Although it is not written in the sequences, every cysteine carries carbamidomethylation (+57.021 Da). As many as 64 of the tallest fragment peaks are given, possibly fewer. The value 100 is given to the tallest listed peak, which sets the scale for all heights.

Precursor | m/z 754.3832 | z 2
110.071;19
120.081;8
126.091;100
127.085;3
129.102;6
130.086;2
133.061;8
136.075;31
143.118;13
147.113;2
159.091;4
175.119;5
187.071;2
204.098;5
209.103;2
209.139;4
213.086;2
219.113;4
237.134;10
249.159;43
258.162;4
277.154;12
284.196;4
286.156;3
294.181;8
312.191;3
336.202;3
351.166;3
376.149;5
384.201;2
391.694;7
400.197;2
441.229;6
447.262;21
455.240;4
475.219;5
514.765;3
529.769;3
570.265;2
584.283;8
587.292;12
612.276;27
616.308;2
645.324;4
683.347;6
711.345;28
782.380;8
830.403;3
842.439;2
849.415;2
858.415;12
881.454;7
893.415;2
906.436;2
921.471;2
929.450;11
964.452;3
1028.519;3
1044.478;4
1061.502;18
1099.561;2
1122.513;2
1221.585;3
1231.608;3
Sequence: YIK[+42.0106]PDYVHVFAN
Confidence: 0.99
PTMs: acetylation on K3; Theoretical neutral mass: 1506.7507 Da; Precursor error: +0.8 ppm; Explained intensity: 71%; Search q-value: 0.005; From protein: ABC transporter ATP-binding subunit (SCO1922, Q9XAD4); Residues: 213-224; Species: Streptomyces coelicolor; Residues the ladder does not order: Y1-I2, D5-V7
Fragment matches:
- 110.071: immonium H
- 120.081: immonium F
- 126.091: immonium K(ac)-NH3
- 133.061: y1
- 136.075: immonium Y
- 143.118: immonium K(ac)
- 187.071: y2-NH3
- 204.098: y2
- 249.159: a2
- 277.154: b2
- 336.202: int(VHV)
- 351.166: y3
- 376.149: int(PDY)
- 384.201: int(HVF)
- 400.197: int(YVH)
- 447.262: b3
- 455.240: int(HVFA)
- 475.219: int(PDYV)
- 529.769: b8++
- 570.265: y5-NH3
- 587.292: y5
- 612.276: int(PDYVH)
- 616.308: y10++
- 711.345: int(PDYVHV)
- 921.471: b7
- 964.452: y8
- 1044.478: y9-NH3
- 1061.502: y9
- 1231.608: y10

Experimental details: Sample organism: Streptomyces coelicolor. Sample details: strain: M145; material: mycelium cells; medium: TSB with 50 mM glucose; time: log phase, 2 days. Digestion protease: trypsin. For these measurements the instrument was Q Exactive HF-X and fragmentation was done by HCD.